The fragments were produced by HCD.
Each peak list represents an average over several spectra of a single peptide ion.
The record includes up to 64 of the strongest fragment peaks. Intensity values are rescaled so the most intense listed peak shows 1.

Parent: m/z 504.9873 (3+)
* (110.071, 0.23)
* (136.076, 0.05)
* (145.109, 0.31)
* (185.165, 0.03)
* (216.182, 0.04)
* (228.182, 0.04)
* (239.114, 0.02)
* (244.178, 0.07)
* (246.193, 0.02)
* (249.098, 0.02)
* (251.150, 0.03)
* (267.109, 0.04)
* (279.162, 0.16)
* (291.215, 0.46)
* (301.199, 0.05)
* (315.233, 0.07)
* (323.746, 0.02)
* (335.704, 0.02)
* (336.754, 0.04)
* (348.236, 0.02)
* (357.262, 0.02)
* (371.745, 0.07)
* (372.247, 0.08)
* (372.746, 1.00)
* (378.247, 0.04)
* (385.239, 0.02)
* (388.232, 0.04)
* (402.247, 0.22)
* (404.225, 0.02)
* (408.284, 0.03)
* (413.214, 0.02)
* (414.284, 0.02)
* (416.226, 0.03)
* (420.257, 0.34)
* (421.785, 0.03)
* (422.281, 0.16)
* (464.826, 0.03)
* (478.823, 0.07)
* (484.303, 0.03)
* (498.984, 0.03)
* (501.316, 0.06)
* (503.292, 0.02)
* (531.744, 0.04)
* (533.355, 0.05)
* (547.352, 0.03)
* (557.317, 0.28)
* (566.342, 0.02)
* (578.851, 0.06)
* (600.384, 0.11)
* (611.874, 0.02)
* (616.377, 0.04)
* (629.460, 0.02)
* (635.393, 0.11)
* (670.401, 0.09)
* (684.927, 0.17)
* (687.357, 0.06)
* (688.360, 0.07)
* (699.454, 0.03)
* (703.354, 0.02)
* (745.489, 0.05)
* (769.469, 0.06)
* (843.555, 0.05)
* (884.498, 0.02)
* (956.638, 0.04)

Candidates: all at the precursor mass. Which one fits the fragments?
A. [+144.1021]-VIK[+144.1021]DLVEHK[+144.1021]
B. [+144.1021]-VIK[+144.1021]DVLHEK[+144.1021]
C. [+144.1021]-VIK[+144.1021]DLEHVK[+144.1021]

Chosen: B ([+144.1021]-VIK[+144.1021]DVLHEK[+144.1021]). A count of matched b and y ions gives 16 for A, 22 for B and 12 for C.

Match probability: 99%
Interpreted peaks:
mz,ion
291.215,y1+
420.257,y2+
557.317,y3+
279.162,y3++
670.401,y4+
335.704,y4++
769.469,y5+
385.239,y5++
884.498,y6+
578.851,y7++
635.393,y8++
244.178,b1+
357.262,b2+
629.460,b3+
315.233,b3++
372.746,b4++
843.555,b5+
422.281,b5++
956.638,b6+
478.823,b6++
547.352,b7++
611.874,b8++
402.247,y2-H2O+
216.182,a1+
498.984,parent-H2O+++
239.114,internal-HE-CO
249.098,internal-HE-H2O
251.150,internal-LH
267.109,internal-HE
388.232,internal-K[+144.1021]D
501.316,internal-IK[+144.1021]D
600.384,internal-IK[+144.1021]DV
110.071,imm. H
145.109,whole tag